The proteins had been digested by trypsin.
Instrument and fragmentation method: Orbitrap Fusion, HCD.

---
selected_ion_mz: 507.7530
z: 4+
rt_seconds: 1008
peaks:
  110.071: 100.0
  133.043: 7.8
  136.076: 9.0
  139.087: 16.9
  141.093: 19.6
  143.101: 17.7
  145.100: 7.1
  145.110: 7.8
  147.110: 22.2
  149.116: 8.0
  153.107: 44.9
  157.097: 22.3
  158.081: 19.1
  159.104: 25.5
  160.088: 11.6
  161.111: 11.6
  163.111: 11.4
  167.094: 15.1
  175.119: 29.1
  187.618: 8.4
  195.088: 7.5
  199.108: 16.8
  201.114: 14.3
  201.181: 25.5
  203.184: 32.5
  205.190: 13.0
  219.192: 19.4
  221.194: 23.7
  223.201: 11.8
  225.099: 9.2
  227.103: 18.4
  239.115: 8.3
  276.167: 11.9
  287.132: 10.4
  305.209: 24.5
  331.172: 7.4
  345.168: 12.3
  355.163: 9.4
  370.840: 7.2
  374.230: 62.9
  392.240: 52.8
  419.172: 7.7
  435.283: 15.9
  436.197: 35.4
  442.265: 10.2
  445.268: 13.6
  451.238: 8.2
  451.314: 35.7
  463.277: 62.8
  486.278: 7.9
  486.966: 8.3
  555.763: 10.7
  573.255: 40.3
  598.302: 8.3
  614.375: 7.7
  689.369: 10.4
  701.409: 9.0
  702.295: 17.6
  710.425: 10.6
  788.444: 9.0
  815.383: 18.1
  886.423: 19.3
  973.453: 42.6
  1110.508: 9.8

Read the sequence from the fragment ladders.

The precursor has m/z 507.7530 and charge 4+, which gives a neutral mass of 2026.983 Da.

Start at 19.018 (water plus a proton) and follow the y series from the C-terminus:
y1 175.119: +156.101 = R
y2 276.167: +101.048 = T
y3 436.197: +160.030 = C(+57.02)
y4 573.255: +137.058 = H
y5 702.295: +129.040 = E
y6 815.383: +113.088 = L/I
y7 886.423: +71.040 = A
y8 973.453: +87.030 = S
y9 1110.508: +137.055 = H
Step from the last y ion to MH+: 917.48 = residues left unassigned

Here is the b series, read from the N-terminus and starting from a proton (1.007):
b1 392.240: +391.233 = S with the terminal +304.21
b2 463.277: +71.037 = A
b4 689.369: +226.092 = tentatively E + P, order unknown

From b 689.369, y 1110.508 and the neutral mass: 229.12 = tentatively Q + T, order unknown

That gives [iTRAQ8plex]-SA{226.092}{229.12}HSALEHC[Carbamidomethyl]TR; these steps do not settle the rest. L stands for leucine or isoleucine, which have the same mass.

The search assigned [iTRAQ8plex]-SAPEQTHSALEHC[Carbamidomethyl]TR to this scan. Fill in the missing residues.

226.092 = PE (calculated 226.095)
229.12 = QT (calculated 229.106)
Peptide mass: 2026.980 Da (calculated).

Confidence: confident, 99%
Identified fragments:
110.071,imm(H)
133.043,imm(C(cam))
175.119,y1
199.108,internal PE-28
225.099,internal HS
227.103,internal PE
239.115,internal TH
276.167,y2
287.132,y4^2
355.163,internal PEQ
370.840,y9^3
392.240,b1
419.172,y3-17
435.283,a2
436.197,y3
445.268,b2-18
463.277,b2
555.763,y9^2
573.255,y4
598.302,b9-18^2
689.369,b4
702.295,y5
815.383,y6
886.423,y7
973.453,y8
1110.508,y9